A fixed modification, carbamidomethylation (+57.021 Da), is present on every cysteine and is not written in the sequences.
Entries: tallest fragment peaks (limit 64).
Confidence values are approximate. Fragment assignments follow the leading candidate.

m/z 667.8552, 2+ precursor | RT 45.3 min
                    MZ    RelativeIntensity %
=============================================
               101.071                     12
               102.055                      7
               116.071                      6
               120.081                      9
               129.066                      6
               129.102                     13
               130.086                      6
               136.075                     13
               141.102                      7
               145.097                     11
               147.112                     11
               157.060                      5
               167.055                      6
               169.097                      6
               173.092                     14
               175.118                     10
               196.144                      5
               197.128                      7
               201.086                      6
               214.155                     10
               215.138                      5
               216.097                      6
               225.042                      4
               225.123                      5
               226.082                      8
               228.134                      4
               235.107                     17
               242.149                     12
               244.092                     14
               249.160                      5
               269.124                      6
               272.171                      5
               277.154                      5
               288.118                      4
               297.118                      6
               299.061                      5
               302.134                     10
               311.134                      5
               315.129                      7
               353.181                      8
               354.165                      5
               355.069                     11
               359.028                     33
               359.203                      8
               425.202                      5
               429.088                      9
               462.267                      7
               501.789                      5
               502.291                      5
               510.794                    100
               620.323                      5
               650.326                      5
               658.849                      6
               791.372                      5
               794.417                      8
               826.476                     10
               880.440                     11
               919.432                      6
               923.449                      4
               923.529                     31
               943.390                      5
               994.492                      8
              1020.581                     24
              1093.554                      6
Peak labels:
175.118 → y1
272.171 → y2
359.203 → y3
826.476 → y8
923.529 → y9
462.267 → y9²⁺
1020.581 → y10
510.794 → y10²⁺
244.092 → b2
315.129 → b3
501.789 → y10-H2O²⁺
226.082 → b2-H2O
297.118 → b3-H2O
102.055 → a1
216.097 → a2
658.849 → p-H2O²⁺
141.102 → int AP-CO
169.097 → int AP
353.181 → int PPGT
502.291 → y10-H2O²⁺+i
Rank 1: ENAPPGTPIVSPR
Probability correct: 99%
Source protein: Protocadherin-16 (DCHS1, Q96JQ0); Residues the ladder does not order: E1-N2, G6-V10

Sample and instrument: Organism: Homo sapiens. Experimental condition: method: strong cation exchange fractionation; extract: strong cation exchange peptide fraction; fraction: SCX fraction 3. Digestion was done with trypsin. Precursors were fragmented using HCD.